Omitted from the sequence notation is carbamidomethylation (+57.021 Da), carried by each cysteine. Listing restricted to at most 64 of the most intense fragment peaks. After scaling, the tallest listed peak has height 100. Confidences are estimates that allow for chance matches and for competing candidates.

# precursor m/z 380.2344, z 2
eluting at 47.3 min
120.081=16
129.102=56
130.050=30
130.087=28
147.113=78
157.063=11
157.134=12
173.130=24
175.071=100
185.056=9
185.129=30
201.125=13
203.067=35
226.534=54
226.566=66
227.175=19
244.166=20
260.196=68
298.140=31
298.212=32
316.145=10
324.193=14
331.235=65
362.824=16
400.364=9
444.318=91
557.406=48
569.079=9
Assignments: a2 175.071 | y4 444.318 | y1 147.113 | y2 260.196 | y3 331.235 | y1-H2O 129.102 | y5 557.406 | b2 203.067 | int(LIA) 298.212 | b3-H2O 298.140 | int(IA) 185.129 | y1-NH3 130.087 | int(SL-CO) 173.130 | int(LI) 227.175 | int(SL) 201.125 | int(IA-CO) 157.134 | b3 316.145 | b2-H2O 185.056
Proposed peptide: DSLIALK
Match confidence: 99%
Modified residues: none
Molecular formula: C34H62N8O11
Calculated mass: 758.4538 Da
Matched intensity: 75%
Bond coverage: 5 of 6
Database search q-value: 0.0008
Source protein: Enhancer of mRNA-decapping protein 4 WD40 repeat region domain-containing protein (FOMPIDRAFT_1026825, S8ESN7)
Position in protein: 719-725
Measured neutral mass: 758.454 Da

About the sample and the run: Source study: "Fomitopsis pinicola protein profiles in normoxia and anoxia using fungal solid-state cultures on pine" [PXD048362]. Sample from Fomitopsis pinicola. Digestion enzyme: trypsin. What were the spectra measured on? Orbitrap Exploris 480.